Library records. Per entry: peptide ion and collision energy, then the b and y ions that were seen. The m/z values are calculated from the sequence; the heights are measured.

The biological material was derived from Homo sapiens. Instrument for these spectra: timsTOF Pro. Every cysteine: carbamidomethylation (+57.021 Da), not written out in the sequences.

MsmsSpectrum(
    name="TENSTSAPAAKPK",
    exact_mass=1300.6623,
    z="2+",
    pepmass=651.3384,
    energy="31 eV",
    masses=[244.166, 611.388, 682.425, 691.289, 769.457, 870.504, 957.536, 1071.579, 1200.622],
    heights=[55, 62, 100, 29, 82, 32, 12, 29, 95],
    label=["y2", "y6", "y7", "b7", "y8", "y9", "y10", "y11", "y12"]
)

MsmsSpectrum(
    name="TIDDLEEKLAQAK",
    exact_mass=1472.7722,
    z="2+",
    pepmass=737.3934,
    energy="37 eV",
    masses=[330.166, 346.208, 417.246, 445.193, 530.330, 558.277, 658.425, 687.320, 787.467, 816.362, 916.510, 1029.594, 1057.541, 1128.578, 1144.621, 1256.637, 1259.648, 1327.674],
    heights=[19, 61, 26, 46, 100, 50, 81, 10, 48, 20, 98, 56, 33, 53, 100, 40, 50, 21],
    label=["b3", "y3", "y4", "b4", "y5", "b5", "y6", "b6", "y7", "b7", "y8", "y9", "b9", "b10", "y10", "b11", "y11", "b12"]
)

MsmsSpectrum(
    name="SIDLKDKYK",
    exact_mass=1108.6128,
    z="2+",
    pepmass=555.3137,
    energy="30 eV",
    masses=[310.176, 316.150, 429.234, 438.271, 553.298, 557.329, 672.356, 681.393, 794.477, 800.451, 909.504, 963.515],
    heights=[69, 98, 62, 100, 69, 51, 47, 73, 95, 40, 63, 9],
    label=["y2", "b3", "b4", "y3", "y4", "b5", "b6", "y5", "y6", "b7", "y7", "b8"]
)

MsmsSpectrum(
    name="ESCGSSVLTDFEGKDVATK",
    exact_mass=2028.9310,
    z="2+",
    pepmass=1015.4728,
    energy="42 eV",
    masses=[248.160, 319.198, 418.266, 533.293, 820.351, 994.520, 1036.425, 1109.547, 1312.536, 1323.679],
    heights=[41, 100, 82, 45, 33, 33, 19, 33, 21, 11],
    label=["y2", "y3", "y4", "y5", "b8", "y9", "b10", "y10", "b12", "y12"]
)

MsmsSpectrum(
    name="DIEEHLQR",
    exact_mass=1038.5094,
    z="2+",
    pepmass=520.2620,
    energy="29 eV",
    masses=[229.118, 303.178, 358.161, 416.262, 487.203, 553.320, 624.262, 682.363, 737.346, 811.406, 865.405, 924.490],
    heights=[13, 28, 38, 67, 20, 100, 24, 49, 34, 43, 44, 37],
    label=["b2", "y2", "b3", "y3", "b4", "y4", "b5", "y5", "b6", "y6", "b7", "y7"]
)

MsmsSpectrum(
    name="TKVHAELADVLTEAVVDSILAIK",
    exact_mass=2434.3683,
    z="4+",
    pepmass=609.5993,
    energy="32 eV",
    masses=[444.318, 483.256, 532.790, 557.402, 589.332, 639.856, 644.434, 666.357, 704.378, 759.461, 850.478, 858.529, 957.598, 965.505, 1028.635, 1064.573, 1157.678, 1177.658],
    heights=[65, 65, 55, 49, 25, 73, 10, 68, 33, 58, 28, 24, 31, 27, 100, 39, 10, 27],
    label=["y4", "b9++", "b10++", "y5", "b11++", "b12++", "y6", "b6", "b13++", "y7", "b8", "y8", "y9", "b9", "y10", "b10", "y11", "b11"]
)

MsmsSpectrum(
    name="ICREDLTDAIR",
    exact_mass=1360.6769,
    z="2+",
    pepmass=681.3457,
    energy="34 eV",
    masses=[359.240, 559.266, 688.399, 787.377, 803.426, 1003.451, 1074.488, 1187.573],
    heights=[100, 16, 41, 16, 78, 81, 76, 38],
    label=["y3", "b4", "y6", "b6", "y7", "b8", "b9", "b10"]
)